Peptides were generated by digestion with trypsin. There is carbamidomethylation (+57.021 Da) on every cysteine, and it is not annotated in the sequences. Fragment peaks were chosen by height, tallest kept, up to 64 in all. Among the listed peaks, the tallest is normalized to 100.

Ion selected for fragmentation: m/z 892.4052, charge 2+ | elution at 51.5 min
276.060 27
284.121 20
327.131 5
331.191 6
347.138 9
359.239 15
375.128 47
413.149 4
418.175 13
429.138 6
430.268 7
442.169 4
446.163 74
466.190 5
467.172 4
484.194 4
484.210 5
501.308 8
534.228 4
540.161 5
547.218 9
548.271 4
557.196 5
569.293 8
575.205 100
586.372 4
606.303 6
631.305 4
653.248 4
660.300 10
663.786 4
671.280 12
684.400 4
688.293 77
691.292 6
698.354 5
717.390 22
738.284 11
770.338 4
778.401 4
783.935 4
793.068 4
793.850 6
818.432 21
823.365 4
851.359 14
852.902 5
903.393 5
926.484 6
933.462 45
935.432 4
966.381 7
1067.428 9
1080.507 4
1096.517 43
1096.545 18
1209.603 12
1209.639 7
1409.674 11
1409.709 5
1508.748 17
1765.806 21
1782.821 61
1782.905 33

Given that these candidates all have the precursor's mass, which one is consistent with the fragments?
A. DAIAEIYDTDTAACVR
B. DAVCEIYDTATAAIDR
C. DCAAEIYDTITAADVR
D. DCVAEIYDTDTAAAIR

Pick D, DCVAEIYDTDTAAAIR.

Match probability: 0.99
Peak labels:
276.06	b2+
347.14	a3+
359.24	y3+
375.13	b3+
418.18	a4+
430.27	y4+
446.16	b4+
501.31	y5+
547.22	a5+
557.20	b5-H2O+
575.21	b5+
660.30	a6+
688.29	b6+
717.39	y7+
818.43	y8+
823.37	a7+
851.36	b7+
933.46	y9+
966.38	b8+
1067.43	b9+
1096.52	y10+
1209.60	y11+
1409.67	y13+
1508.75	y14+